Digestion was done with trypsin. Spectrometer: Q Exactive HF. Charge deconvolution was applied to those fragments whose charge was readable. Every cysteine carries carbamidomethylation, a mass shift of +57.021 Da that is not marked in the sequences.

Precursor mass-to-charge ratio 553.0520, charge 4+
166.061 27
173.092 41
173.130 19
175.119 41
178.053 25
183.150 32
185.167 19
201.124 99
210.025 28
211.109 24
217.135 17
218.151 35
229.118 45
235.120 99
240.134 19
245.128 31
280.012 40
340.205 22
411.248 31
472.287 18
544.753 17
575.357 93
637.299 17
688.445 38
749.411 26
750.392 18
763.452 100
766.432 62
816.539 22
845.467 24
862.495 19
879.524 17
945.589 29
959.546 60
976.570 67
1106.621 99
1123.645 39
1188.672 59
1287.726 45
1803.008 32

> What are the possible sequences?
ATPHISDSIVNEEKLPFLAK (near certain)

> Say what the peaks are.
b2 at 173.092 | y2-NH3 at 201.124 | y2 at 218.151 | y5 at 575.357 | int(PHISDS) at 637.299 | y6 at 688.445 | y7 at 816.539 | y15^2 at 845.467 | y8 at 945.589 | y10 at 1188.672 | y11 at 1287.726 | y16 at 1803.008